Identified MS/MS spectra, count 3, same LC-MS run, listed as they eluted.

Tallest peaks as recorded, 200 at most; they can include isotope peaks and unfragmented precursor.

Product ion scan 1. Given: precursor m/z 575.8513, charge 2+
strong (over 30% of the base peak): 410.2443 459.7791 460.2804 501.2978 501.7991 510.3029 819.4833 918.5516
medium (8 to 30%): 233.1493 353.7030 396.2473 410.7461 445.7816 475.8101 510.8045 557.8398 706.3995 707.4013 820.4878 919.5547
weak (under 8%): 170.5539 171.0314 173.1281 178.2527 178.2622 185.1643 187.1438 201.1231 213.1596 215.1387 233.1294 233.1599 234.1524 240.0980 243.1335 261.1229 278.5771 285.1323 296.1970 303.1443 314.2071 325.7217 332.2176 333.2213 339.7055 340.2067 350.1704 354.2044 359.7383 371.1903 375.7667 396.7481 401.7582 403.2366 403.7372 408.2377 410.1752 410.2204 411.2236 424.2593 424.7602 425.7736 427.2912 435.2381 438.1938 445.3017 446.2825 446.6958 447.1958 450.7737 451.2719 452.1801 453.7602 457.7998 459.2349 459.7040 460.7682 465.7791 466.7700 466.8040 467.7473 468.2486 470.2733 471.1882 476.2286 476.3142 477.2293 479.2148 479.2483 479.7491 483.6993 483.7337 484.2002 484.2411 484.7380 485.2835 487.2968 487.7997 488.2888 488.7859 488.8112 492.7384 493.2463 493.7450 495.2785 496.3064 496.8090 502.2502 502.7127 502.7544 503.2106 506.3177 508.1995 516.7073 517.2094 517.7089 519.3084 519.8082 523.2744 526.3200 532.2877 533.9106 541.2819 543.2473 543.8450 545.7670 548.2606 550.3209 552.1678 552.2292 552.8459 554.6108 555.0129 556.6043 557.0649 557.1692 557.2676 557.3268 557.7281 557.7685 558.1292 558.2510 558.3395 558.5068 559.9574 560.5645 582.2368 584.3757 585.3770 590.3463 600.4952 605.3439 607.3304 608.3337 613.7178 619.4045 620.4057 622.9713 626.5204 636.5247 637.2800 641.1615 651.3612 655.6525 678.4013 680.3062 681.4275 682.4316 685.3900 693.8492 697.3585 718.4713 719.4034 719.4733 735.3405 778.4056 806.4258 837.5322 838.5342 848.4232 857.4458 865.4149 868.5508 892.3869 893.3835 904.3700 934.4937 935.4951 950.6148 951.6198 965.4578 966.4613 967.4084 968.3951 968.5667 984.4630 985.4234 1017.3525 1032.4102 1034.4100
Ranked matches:
1) AEIRHVLVTL 99%
PTMs: none
Precursor error: +0.9 ppm
Intensity explained: 73%
Source protein: Myosin light polypeptide 6 (MYL6, P60660)
Location: 107-116
Organism: Homo sapiens
Order not fixed by the main ion series: A1-E2
Peak annotations: 173.13 is int VT-CO, 185.16 is int VL-CO, 201.12 is int VT, 213.16 is int VL, 215.14 is y2-H2O+, 233.15 is y2+, 234.15 is y2+ isotope, 243.13 is int EI, 314.21 is y3-H2O+, 332.22 is y3+, 333.22 is y3+ isotope, 353.70 is b6++, 354.20 is b6++ isotope, 410.24 is b7++, 410.75 is b7++ isotope, 427.29 is y4-H2O+, 445.30 is y4+, 450.77 is b8-H2O++, 451.27 is b8-H2O++ isotope, 459.78 is b8++, 460.28 is b8++ isotope, 466.80 is y8-H2O++, 470.27 is b4+, 475.81 is y8++, 476.31 is y8++ isotope, 501.30 is b9-H2O++, 501.80 is b9-H2O++ isotope, 506.32 is int IRHV, 510.30 is b9++, 510.80 is b9++ isotope, 607.33 is b5+, 608.33 is b5+ isotope, 678.40 is a6+, 681.43 is y6+, 682.43 is y6+ isotope, 706.40 is b6+, 707.40 is b6+ isotope, 819.48 is b7+, 820.49 is b7+ isotope, 837.53 is y7+, 838.53 is y7+ isotope, 918.55 is b8+, 919.55 is b8+ isotope, 950.61 is y8+, 951.62 is y8+ isotope
Probably mixed in: SEQSFRIHF [z=2] - 303.14 is y2+, 735.34 is b6+, 806.43 is y6+, 848.42 is b7+, 934.49 is y7+

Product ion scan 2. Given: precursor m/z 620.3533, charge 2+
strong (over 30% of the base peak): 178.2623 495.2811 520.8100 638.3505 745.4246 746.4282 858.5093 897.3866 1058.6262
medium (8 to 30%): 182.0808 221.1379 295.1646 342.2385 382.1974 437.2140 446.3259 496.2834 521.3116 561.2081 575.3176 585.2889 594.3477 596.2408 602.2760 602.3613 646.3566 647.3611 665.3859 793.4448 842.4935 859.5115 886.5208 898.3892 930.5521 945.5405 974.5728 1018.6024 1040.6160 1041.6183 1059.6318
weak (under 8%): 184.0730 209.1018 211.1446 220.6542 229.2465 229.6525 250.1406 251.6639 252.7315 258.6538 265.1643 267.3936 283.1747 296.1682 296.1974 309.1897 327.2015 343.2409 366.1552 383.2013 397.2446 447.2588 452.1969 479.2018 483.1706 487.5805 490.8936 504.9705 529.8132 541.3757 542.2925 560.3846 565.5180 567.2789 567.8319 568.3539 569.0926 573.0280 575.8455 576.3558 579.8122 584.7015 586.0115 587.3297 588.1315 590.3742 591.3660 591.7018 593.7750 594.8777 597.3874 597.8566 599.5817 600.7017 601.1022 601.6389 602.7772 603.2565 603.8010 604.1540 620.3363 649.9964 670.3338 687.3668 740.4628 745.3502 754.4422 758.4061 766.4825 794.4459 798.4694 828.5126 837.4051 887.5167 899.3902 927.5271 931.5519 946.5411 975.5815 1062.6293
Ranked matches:
1) YVAIQAVLSLY 99%
PTMs: none
Precursor error: +0.8 ppm
Intensity explained: 49%
Order not fixed by the main ion series: Y1-I4
Peak annotations: 182.08 is y1+, 295.16 is y2+, 296.17 is y2+ isotope, 382.20 is y3+, 383.20 is y3+ isotope, 447.26 is b4+, 495.28 is y4+, 496.28 is y4+ isotope, 575.32 is b5+, 594.35 is y5+, 646.36 is b6+, 647.36 is b6+ isotope, 665.39 is y6+, 745.42 is b7+, 746.43 is b7+ isotope, 793.44 is y7+, 794.45 is y7+ isotope, 858.51 is b8+, 859.51 is b8+ isotope, 927.53 is b9-H2O+, 945.54 is b9+, 946.54 is b9+ isotope, 1040.62 is b10-H2O+, 1041.62 is b10-H2O+ isotope, 1058.63 is b10+, 1059.63 is b10+ isotope

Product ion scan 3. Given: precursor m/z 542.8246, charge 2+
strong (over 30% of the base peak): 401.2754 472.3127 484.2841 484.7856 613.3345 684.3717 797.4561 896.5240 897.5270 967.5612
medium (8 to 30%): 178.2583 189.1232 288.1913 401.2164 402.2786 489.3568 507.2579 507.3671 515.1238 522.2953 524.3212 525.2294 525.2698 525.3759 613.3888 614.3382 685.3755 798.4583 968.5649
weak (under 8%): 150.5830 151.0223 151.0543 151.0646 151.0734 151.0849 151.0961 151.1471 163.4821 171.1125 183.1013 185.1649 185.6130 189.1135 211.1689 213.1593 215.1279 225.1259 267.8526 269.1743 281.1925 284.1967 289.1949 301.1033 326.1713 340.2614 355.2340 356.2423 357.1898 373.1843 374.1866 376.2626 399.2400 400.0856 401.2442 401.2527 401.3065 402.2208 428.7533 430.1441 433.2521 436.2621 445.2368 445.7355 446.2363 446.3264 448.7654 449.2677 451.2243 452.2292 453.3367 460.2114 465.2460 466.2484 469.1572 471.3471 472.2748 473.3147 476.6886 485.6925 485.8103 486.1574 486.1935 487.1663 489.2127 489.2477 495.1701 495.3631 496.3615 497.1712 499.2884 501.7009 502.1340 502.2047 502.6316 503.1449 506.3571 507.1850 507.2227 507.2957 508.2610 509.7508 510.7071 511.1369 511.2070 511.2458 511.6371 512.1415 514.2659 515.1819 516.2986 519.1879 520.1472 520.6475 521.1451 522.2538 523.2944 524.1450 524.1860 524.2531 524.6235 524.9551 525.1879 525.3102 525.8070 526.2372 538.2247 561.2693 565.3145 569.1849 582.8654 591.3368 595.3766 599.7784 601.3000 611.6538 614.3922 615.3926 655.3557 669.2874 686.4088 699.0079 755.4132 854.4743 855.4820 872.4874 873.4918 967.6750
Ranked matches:
1) VLWDVALVAV 99%
PTMs: none
Precursor error: +1.7 ppm
Intensity explained: 56%
Source protein: Platelet glycoprotein IX (GP9, P14770)
Location: 148-157
Organism: Homo sapiens
Order not fixed by the main ion series: V1-L2
Peak annotations: 171.11 is y2-H2O+, 185.16 is a2+, 189.12 is y2+, 213.16 is b2+, 284.20 is int VAL, 288.19 is y3+, 289.19 is y3+ isotope, 355.23 is int ALVA, 399.24 is b3+, 401.28 is y4+, 402.28 is y4+ isotope, 472.31 is y5+, 473.31 is y5+ isotope, 514.27 is b4+, 613.33 is b5+, 614.34 is b5+ isotope, 684.37 is b6+, 685.38 is b6+ isotope, 686.41 is y7+, 797.46 is b7+, 798.46 is b7+ isotope, 854.47 is y8-H2O+, 855.48 is y8-H2O+ isotope, 872.49 is y8+, 873.49 is y8+ isotope, 896.52 is b8+, 897.53 is b8+ isotope, 967.56 is b9+, 968.56 is b9+ isotope

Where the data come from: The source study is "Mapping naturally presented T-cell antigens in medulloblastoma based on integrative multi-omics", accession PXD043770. Taxon: Homo sapiens. Conditions of this sample: material: brain tumor tissue; clinical group: medulloblastoma; extract: HLA class I immunoprecipitation (W6/32). Enzyme: none (no digestion step). Fragmentation by CID; spectra measured on Orbitrap Fusion Lumos.